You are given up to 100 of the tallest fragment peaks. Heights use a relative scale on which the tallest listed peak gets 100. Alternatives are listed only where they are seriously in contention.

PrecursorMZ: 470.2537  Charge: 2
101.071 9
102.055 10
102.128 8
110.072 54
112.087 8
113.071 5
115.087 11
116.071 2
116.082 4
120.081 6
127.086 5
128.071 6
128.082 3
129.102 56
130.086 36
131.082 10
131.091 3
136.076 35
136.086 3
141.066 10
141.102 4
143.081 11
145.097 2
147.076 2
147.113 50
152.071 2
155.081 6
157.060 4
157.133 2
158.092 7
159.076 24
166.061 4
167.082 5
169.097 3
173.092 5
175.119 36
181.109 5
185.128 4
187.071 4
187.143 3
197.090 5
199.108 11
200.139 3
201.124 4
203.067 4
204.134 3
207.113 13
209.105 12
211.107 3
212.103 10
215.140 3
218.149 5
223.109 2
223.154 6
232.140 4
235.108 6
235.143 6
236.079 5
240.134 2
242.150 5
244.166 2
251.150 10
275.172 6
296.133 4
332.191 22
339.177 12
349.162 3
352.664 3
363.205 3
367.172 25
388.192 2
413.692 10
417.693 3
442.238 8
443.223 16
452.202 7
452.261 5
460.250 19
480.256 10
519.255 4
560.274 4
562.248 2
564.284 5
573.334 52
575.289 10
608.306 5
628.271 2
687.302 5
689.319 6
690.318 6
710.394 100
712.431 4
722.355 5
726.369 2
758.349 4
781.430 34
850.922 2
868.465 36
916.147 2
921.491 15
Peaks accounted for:
147.113 → y_1 +K
218.149 → y_2 +A
275.172 → y_3 +G
332.191 → y_4 +G
460.250 → y_5 +Q
573.334 → y_6 +I
710.394 → y_7 +H
781.430 → y_8 +A
868.465 → y_9 +S
159.076 → b_2 +AS
367.172 → b_4 +AH
480.256 → b_5 +I
722.355 → b_8 +QGG
129.102 → y_1-H2O
130.086 → y_1-NH3
200.139 → y_2-H2O
201.124 → y_2-NH3
443.223 → y_5-NH3
141.066 → b_2-H2O
212.103 → b_3-H2O
349.162 → b_4-H2O
388.192 → b_9-H2O 2+
131.082 → a_2
339.177 → a_4
452.261 → a_5
181.109 → internal-AH-CO
209.105 → internal-AH
223.154 → internal-HI-CO
242.150 → internal-IQ
251.150 → internal-HI
296.133 → internal-SAH
101.071 → imm(Q)
110.072 → imm(H)
131.091 → y_1-NH3 isotope
Peptide: ASAHIQGGAK
Match confidence: 99%
Mods: none
Elemental formula: C39H66N14O13
Calculated monoisotopic mass: 938.4934 Da
Explained intensity: 63%
Bond coverage: 9 of 9
Source protein: Glyceraldehyde-3-phosphate dehydrogenase 2 (gapdh-2, Q5MJ86)
Observed mass: 938.493 Da

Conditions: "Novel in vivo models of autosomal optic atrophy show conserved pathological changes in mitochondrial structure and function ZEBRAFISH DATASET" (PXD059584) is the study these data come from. organism=Danio rerio. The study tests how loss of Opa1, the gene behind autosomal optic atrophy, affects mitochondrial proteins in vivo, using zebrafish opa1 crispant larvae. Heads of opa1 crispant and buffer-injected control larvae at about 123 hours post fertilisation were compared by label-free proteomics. The sample: material: larval heads. Proteolytic enzyme: trypsin. Note that the instrument was Q Exactive. Peaks come from MaxQuant's processed lists, in which most multiply charged fragments are given as 1+.